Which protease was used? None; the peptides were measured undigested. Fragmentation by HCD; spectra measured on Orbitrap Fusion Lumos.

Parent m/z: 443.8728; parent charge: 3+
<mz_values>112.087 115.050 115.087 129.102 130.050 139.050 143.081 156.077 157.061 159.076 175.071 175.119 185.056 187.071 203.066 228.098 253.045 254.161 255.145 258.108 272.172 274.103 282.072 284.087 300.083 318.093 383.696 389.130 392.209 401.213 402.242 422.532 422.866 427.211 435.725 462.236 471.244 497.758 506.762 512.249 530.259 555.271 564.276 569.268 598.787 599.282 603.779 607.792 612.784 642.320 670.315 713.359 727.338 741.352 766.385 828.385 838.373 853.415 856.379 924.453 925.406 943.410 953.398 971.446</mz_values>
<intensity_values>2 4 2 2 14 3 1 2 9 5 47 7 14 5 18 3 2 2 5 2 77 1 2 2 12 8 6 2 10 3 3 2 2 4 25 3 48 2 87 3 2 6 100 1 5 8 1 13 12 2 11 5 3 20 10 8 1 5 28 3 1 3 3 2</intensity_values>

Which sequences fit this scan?
DSDAASPREEPR
Est. probability: 0.99

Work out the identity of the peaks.
175.12 (y1), 272.17 (y2), 401.21 (y3), 530.26 (y4), 392.21 (y6++), 435.73 (y7++), 471.24 (y8++), 506.76 (y9++), 564.28 (y10++), 607.79 (y11++), 203.07 (b2), 318.09 (b3), 389.13 (b4), 254.16 (y2-H2O), 255.15 (y2-NH3), 512.25 (y4-H2O), 766.39 (y6-NH3), 383.70 (y6-NH3++), 853.42 (y7-NH3), 427.21 (y7-NH3++), 924.45 (y8-NH3), 462.24 (y8-H2O++), 497.76 (y9-H2O++), 555.27 (y10-H2O++), 598.79 (y11-H2O++), 599.28 (y11-NH3++), 185.06 (b2-H2O), 300.08 (b3-H2O), 175.07 (a2), 115.09 (internal AA-CO), 143.08 (internal AA), 159.08 (internal AS), 187.07 (internal DA), 258.11 (internal DAA), 274.10 (internal SDA), 112.09 (immonium R-NH3)

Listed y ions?
y1, y2, y3, y4, y6, y7, y8, y9, y10 and y11.

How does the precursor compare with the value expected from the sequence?
m/z (calc) = 443.8725; error = +0.7 ppm.